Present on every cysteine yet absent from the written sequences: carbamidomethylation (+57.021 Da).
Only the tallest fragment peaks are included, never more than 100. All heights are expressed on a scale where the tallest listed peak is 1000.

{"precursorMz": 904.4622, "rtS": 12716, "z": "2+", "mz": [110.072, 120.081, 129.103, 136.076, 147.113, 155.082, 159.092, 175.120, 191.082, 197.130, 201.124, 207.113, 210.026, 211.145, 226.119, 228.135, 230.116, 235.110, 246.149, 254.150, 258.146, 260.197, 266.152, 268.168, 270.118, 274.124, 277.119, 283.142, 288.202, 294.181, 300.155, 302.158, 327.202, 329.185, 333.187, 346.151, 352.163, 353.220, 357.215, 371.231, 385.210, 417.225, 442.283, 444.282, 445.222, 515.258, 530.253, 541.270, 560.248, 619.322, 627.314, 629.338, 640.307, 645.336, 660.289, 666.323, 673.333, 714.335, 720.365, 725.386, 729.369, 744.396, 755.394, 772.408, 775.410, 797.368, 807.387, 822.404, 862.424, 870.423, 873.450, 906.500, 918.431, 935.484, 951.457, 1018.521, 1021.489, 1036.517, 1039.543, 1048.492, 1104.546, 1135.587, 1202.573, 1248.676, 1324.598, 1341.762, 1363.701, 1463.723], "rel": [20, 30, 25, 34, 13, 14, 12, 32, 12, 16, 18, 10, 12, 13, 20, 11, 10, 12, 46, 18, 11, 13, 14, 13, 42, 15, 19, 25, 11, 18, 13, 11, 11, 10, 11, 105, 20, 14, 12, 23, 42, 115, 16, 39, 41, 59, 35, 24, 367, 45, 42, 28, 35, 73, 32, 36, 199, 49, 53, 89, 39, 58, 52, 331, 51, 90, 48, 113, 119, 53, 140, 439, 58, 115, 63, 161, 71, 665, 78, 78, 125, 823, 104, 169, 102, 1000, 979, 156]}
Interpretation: (-17.03)-QPHVDIVYTPWSNLR, 0.99
Modifications: cyclisation to pyroglutamate on the N-terminus | Elemental formula: C84H122N22O23 | Monoisotopic mass: 1806.9053 Da | Share of listed intensity explained: 52% | Backbone bonds with an ion: 9 of 14 | Protein match: CCDC25 protein (BN1205_069070, B6KF29) | Neutral mass: 1806.910 Da | Residues the ladder does not order: Q1-H3, P10-N13
Assigned peaks:
m/z 175.120: y1
m/z 288.202: y2
m/z 873.450: y7
m/z 1135.587: y9
m/z 1248.676: y10
m/z 1363.701: y11
m/z 346.151: b3
m/z 445.222: b4
m/z 560.248: b5
m/z 673.333: b6
m/z 772.408: b7
m/z 1036.517: b9
m/z 755.394: y6-NH3
m/z 1018.521: y8-H2O
m/z 191.082: b2-H2O
m/z 918.431: b8-NH3
m/z 417.225: a4
m/z 645.336: a6
m/z 228.135: internal NL
m/z 352.163: internal HVD
m/z 110.072: Imm-H
m/z 136.076: Imm-Y
m/z 159.092: Imm-W

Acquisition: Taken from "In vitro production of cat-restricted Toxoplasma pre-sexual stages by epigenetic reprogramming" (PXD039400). The study covers Homo sapiens and Toxoplasma gondii RH. The sample: strain: RH AP2XII-1 mAID / AP2XI-2 mAID; material: infected human foreskin fibroblast cells; genotype: AP2XII-1 and AP2XI-2 conditional double knockdown (auxin-inducible degron); treatment: indole-3-acetic acid (AP2 depletion); time: 48 h; medium: DMEM with 10% fetal bovine serum. The sample was digested using trypsin. The instrument was Q Exactive HF.